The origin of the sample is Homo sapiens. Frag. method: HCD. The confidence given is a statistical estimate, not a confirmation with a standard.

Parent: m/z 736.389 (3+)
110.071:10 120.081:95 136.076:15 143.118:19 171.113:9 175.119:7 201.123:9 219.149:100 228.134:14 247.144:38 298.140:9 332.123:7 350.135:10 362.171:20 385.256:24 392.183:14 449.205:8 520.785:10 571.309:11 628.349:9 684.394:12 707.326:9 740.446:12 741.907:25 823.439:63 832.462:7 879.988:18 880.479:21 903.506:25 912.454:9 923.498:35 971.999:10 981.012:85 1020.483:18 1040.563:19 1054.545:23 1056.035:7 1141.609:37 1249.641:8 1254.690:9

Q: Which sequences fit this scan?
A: VFDSLYDLITHYQQVPLR [confident]

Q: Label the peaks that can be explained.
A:
immonium H 110.071
immonium F 120.081
immonium Y 136.076
y1 175.119
int SL 201.123
a2 219.149
int QV 228.134
b2 247.144
int FDS-H2O 332.123
int FDS 350.135
b3 362.171
y3 385.256
int LYD 392.183
b4 449.205
y8^2 520.785
y9^2 571.309
y11^2 684.394
y6 740.446
y12^2 741.907
y13^2 823.439
y14^2 879.988
y7 903.506
y15^2 923.498
y16-H2O^2 971.999
y16^2 981.012
y8 1040.563
y17^2 1054.545
y9 1141.609
y10 1254.690

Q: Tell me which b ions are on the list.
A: b2, b3 and b4.

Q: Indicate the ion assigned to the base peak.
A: m/z 219.149 is a2: the first 2 residues (VF), charge 1+, minus CO.